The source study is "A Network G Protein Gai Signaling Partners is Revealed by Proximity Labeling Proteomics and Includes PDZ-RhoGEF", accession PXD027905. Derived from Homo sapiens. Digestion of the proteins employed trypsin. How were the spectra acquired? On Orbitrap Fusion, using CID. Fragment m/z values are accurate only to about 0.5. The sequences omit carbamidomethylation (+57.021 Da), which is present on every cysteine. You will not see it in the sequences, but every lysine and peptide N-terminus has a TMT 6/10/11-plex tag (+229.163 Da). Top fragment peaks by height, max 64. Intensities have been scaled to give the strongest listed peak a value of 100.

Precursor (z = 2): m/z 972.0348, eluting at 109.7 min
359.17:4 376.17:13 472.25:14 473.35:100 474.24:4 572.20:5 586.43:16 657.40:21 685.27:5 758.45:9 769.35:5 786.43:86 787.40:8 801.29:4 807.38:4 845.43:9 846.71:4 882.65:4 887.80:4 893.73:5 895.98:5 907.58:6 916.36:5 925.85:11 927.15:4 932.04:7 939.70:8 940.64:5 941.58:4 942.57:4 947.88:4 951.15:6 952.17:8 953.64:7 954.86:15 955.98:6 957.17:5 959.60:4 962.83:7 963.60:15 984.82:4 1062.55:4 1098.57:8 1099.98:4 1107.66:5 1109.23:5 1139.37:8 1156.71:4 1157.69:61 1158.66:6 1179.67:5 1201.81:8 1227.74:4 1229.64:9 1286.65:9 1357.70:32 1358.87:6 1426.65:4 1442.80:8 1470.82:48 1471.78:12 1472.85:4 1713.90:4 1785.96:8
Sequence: ELNAEPSQMQIPK, 99%
Molecular formula: C79[13C]8H145N19[15N]2O26S
Calculated mass: 1942.0599 Da
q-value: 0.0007
From protein: Partitioning defective 3 homolog (PARD3, Q8TEW0)
Protein positions: 555-567
Annotation:
| m/z | ion |
|---|---|
| 376.17 | y1 |
| 472.25 | b2 |
| 473.35 | y2 |
| 474.24 | y2+i |
| 586.43 | y3 or b3 |
| 657.40 | b4 |
| 758.45 | a5 |
| 769.35 | b5-NH3 |
| 786.43 | b5 |
| 787.40 | b5+i |
| 845.43 | y5 |
| 942.57 | a7 |
| 1098.57 | b8 |
| 1157.69 | y8 |
| 1158.66 | y8+i |
| 1229.64 | b9 |
| 1286.65 | y9 |
| 1357.70 | y10 or b10 |
| 1442.80 | a11 |
| 1470.82 | b11 |
| 1471.78 | y11 |
| 1472.85 | y11+i |